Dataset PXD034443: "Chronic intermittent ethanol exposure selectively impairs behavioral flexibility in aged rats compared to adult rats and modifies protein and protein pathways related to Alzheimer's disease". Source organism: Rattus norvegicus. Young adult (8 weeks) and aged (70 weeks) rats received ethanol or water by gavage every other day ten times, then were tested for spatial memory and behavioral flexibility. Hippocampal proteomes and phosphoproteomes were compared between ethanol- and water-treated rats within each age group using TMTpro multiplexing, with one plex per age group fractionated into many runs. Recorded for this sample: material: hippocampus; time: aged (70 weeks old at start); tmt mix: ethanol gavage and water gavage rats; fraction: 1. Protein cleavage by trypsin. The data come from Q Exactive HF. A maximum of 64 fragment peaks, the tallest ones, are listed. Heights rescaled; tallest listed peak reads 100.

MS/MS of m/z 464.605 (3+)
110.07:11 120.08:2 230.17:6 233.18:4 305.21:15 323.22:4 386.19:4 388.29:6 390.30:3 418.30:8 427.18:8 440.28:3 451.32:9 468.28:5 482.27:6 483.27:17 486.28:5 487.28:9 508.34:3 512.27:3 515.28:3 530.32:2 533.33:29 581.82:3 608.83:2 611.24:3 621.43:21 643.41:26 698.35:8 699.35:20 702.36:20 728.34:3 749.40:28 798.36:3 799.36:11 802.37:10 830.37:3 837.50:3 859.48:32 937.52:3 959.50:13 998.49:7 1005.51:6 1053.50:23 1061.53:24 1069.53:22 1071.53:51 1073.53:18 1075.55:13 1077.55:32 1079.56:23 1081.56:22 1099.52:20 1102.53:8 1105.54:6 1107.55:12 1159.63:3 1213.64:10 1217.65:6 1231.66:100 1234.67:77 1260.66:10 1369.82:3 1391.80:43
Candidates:
#1 [TMTpro]-IDTDLGK[TMTpro] with a sodium ion in place of a proton (+21.982 Da); the site is not settled: 40%
Observed mass: 1390.793 Da
Interpreted peaks:
305.21  intact tag
390.30  a1
418.30  b1
451.32  y1
508.34  y2
533.33  b2
621.43  y3
859.48  y5
1391.80  precursor